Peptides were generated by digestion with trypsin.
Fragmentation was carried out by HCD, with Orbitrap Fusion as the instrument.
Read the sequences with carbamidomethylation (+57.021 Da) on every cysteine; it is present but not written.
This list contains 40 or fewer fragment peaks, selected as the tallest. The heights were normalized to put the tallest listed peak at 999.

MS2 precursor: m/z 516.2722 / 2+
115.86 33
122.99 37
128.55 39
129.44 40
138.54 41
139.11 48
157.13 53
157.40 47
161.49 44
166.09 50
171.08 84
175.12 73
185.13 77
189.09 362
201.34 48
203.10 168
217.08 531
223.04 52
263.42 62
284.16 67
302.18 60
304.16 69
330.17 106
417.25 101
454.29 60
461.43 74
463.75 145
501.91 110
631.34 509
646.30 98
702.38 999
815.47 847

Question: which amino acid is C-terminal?
R (arginine).

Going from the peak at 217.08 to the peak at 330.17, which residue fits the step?
Gap 113.09: leucine or isoleucine (L/I), residue mass 113.08.

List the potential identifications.
SEIADVIQ[+0.9840]R 99%

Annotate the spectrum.
y1 +R = 175.12 | y2 +Q[+0.9840] = 304.16 | y3 +I = 417.25 | y5 +DV = 631.34 | y6 +A = 702.38 | y7 +I = 815.47 | b2 +SE = 217.08 | b3 +I = 330.17 | y8-H2O^2+ = 463.75 | a2 = 189.09 | int. IA-CO = 157.13 | int. IA = 185.13

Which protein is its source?
ATP synthase subunit alpha (atpA, A0A0D8FX63), residues 10 to 18.

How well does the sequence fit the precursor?
The mass error is +0.3 ppm, as the calculated m/z is 516.2720.

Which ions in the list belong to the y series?
y1, y2, y3, y5, y6 and y7.

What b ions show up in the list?
b2 and b3.